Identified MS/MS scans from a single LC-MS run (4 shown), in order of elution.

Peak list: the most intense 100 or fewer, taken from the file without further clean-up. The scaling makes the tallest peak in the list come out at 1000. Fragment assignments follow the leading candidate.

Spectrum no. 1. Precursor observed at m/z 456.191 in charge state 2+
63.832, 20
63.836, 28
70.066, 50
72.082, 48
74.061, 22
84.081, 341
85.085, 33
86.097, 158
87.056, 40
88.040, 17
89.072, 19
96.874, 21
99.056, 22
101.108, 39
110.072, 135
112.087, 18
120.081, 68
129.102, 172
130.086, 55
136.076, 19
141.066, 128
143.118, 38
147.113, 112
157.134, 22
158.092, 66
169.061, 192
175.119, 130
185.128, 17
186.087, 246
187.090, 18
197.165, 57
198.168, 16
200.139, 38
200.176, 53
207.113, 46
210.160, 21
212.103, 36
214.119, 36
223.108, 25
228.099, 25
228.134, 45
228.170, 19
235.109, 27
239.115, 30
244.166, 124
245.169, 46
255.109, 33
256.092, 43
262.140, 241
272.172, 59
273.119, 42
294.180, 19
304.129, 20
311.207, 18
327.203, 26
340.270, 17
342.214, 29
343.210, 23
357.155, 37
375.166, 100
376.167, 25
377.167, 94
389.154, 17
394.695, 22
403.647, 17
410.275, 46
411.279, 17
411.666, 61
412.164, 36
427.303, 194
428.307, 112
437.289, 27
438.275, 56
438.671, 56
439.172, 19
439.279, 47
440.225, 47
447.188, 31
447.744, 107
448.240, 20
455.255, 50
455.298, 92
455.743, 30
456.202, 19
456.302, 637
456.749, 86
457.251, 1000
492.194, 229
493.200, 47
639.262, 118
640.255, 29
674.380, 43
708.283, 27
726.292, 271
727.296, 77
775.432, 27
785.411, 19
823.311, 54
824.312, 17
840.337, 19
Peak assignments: Imm-K-NH3 = 84.081, Imm-K-NH3+i = 85.085, Imm-N = 87.056, Imm-D = 88.040, Imm-K = 101.108, Imm-F = 120.081, y1-H2O = 129.102, y1-NH3 = 130.086, y1 = 147.113, a2 = 158.092, b2-NH3 = 169.061, b2 = 186.087, b2+i = 187.090, b3-H2O = 255.109, b3-NH3 = 256.092, y2 = 262.140, b3 = 273.119, y3 = 377.167, y7-H2O²⁺ = 411.666, p-H2O²⁺ = 447.188, y4 = 492.194, y4+i = 493.200, y5 = 639.262, y6-H2O = 708.283, y6 = 726.292, y6+i = 727.296, y7-NH3 = 823.311, y7-NH3+i = 824.312, y7 = 840.337
Proposed peptides:
1. ANSFDDDK, probability 99%
Intensity explained: 37%
Bond coverage: 7 of 7

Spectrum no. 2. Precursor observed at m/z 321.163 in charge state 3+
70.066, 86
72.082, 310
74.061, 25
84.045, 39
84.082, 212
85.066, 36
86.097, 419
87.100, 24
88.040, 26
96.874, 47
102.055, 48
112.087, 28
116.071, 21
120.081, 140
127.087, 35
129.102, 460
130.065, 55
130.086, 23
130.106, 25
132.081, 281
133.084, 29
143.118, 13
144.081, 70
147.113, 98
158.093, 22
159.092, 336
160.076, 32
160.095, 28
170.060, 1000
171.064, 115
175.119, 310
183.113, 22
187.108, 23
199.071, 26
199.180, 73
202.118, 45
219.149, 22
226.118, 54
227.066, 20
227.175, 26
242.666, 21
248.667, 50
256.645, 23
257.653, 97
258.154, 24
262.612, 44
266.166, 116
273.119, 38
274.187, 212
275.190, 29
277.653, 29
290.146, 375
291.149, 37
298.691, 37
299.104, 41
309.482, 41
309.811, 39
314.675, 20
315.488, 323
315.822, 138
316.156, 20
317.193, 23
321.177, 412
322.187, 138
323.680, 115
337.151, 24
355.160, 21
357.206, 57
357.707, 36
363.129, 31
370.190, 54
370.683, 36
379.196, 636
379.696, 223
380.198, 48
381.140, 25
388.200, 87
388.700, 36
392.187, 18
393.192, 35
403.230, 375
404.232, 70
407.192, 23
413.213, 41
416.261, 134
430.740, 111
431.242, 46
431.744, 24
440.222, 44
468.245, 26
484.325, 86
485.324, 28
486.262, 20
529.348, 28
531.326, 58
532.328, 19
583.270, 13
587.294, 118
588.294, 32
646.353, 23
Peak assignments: Imm-E-H2O = 84.045, Imm-K-NH3 = 84.082, Imm-L/I = 86.097, Imm-L/I+i = 87.100, Imm-D = 88.040, Imm-E = 102.055, Imm-R-NH3 = 112.087, y1-NH3 = 158.093, Imm-W = 159.092, Imm-W+i = 160.095, y1 = 175.119, y3²⁺ = 202.118, y4-NH3²⁺ = 257.653, y4-NH3²⁺+i = 258.154, y4²⁺ = 266.166, y2-NH3 = 273.119, y2 = 290.146, y2+i = 291.149, y5-H2O²⁺ = 314.675, p-NH3³⁺ = 315.488, p-NH3³⁺+i = 315.822, p-NH3³⁺+2i = 316.156, y5²⁺ = 323.680, y6-H2O²⁺ = 379.196, y6-H2O²⁺+i = 379.696, y6-H2O²⁺+2i = 380.198, y6²⁺ = 388.200, y6²⁺+i = 388.700, y3 = 403.230, y3+i = 404.232, y4 = 531.326, y4+i = 532.328, y5 = 646.353
Proposed peptides:
1. WEDKLDR, probability 99%
Intensity explained: 45%
Bond coverage: 6 of 6

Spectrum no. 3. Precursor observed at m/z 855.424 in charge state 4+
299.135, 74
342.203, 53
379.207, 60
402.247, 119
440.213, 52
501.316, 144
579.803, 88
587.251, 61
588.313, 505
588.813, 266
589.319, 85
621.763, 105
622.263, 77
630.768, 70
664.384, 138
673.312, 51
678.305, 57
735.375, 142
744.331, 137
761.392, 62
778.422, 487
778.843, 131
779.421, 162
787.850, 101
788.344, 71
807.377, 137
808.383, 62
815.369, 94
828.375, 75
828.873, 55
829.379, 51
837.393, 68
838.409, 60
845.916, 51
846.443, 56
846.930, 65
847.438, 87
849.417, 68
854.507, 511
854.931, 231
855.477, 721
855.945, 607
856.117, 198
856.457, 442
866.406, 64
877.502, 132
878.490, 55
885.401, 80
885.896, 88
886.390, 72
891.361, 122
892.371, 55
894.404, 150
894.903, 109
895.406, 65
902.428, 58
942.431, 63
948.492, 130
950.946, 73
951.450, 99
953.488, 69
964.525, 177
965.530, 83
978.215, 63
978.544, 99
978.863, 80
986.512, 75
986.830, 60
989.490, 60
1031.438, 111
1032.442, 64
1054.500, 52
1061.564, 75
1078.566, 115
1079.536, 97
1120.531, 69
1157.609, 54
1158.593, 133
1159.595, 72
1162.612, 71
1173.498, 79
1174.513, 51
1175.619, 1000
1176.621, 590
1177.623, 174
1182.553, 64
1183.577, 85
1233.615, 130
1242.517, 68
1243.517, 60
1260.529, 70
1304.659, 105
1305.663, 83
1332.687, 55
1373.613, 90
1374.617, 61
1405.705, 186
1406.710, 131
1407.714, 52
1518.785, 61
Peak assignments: int. PNS = 299.135, y3 = 402.247, y4 = 501.316, y10-NH3²⁺ = 579.803, b11²⁺ = 587.251, y10²⁺ = 588.313, y10²⁺+i = 588.813, y10²⁺+2i = 589.319, b12-H2O²⁺ = 621.763, b12-H2O²⁺+i = 622.263, b12²⁺ = 630.768, y5 = 664.384, b13-H2O²⁺ = 678.305, b14²⁺ = 744.331, y6-NH3 = 761.392, y6 = 778.422, b15-H2O²⁺ = 778.843, y6+i = 779.421, b15²⁺ = 787.850, b16-H2O²⁺ = 828.375, b16-H2O²⁺+i = 828.873, b16-H2O²⁺+2i = 829.379, b16²⁺ = 837.393, b18-H2O²⁺ = 885.401, b18-H2O²⁺+i = 885.896, b18-H2O²⁺+2i = 886.390, b8 = 891.361, b8+i = 892.371, b18²⁺ = 894.404, b18²⁺+i = 894.903, b18²⁺+2i = 895.406, b19-NH3²⁺ = 942.431, b19²⁺ = 950.946, b19²⁺+i = 951.450, y8 = 964.525, y8+i = 965.530, y9 = 1078.566, y10-H2O = 1157.609, y10-NH3 = 1158.593, y10-NH3+i = 1159.595, b11 = 1173.498, y10 = 1175.619, y10+i = 1176.621, y10+2i = 1177.623, b12-H2O = 1242.517, b12-H2O+i = 1243.517, b12 = 1260.529, y11 = 1304.659, y11+i = 1305.663, b13 = 1373.613, b13+i = 1374.617, y12 = 1405.705, y12+i = 1406.710, y12+2i = 1407.714, y13 = 1518.785
Proposed peptides:
1. AAEYM(ox)THAPNASINSVGGIITEPNSVNYVNLR, probability 99%
Intensity explained: 57%
Bond coverage: 18 of 31

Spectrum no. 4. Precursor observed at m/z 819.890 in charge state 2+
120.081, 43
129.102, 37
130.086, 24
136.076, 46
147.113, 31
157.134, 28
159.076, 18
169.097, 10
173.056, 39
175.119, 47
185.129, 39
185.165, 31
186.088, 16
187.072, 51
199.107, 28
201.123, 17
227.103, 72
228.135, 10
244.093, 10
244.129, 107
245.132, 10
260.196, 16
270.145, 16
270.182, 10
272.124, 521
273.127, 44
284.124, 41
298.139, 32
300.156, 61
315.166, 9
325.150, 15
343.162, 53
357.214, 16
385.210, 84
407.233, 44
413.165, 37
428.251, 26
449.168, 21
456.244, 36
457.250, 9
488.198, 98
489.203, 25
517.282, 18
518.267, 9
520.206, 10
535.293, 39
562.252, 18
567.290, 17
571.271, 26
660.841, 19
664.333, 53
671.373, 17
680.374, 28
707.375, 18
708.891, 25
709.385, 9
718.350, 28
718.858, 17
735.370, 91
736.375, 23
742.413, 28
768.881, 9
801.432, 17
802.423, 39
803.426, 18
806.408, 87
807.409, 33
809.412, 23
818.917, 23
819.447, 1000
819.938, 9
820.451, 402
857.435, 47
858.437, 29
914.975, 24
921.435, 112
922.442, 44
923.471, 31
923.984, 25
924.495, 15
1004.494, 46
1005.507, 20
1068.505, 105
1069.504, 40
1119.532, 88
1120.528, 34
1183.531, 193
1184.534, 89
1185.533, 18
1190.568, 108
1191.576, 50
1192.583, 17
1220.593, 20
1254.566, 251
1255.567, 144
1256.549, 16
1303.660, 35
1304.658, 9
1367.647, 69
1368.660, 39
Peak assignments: Imm-F = 120.081, y1-H2O = 129.102, y1-NH3 = 130.086, y1 = 147.113, int. IA-CO = 157.134, int. AD-CO = 159.076, b2 = 173.056, int. IA = 185.129, int. AD = 187.072, a3 = 244.129, a3+i = 245.132, y2 = 260.196, int. GVI = 270.182, b3 = 272.124, b3+i = 273.127, int. IAD = 300.156, a4 = 357.214, b4 = 385.210, y3 = 407.233, a5 = 428.251, int. ADFD = 449.168, b5 = 456.244, b5+i = 457.250, y4-H2O = 517.282, y4-NH3 = 518.267, y4 = 535.293, b6 = 571.271, y5 = 664.333, y6-CH4SO = 671.373, y6 = 735.370, y6+i = 736.375, y7-CH4SO = 742.413, y7 = 806.408, y7+i = 807.409, y8-CH4SO = 857.435, y8-CH4SO+i = 858.437, y8 = 921.435, y8+i = 922.442, y9 = 1068.505, y9+i = 1069.504, y10-CH4SO = 1119.532, y10-CH4SO+i = 1120.528, y10 = 1183.531, y10+i = 1184.534, y10+2i = 1185.533, y11-CH4SO = 1190.568, y11-CH4SO+i = 1191.576, y11-CH4SO+2i = 1192.583, y11 = 1254.566, y11+i = 1255.567, y12-CH4SO = 1303.660, y12-CH4SO+i = 1304.658, y12 = 1367.647, y12+i = 1368.660
Proposed peptides:
1. DGVIADFDAAEQM(ox)LK, probability 99%
Intensity explained: 56%
Bond coverage: 13 of 14

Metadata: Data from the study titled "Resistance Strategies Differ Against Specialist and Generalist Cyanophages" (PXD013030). Proteins extracted in 2% SDC with sonication, reduced, alkylated and digested twice with trypsin, desalted on C18 tips; label-free reverse-phase nanoLC (180 min gradient) on a Q Exactive Plus, positive mode, top-10 HCD. Experimental condition: organism: Synechococcus; treatment: cyanophage infection. Proteolysis was carried out with trypsin. The experiment used HCD for fragmentation.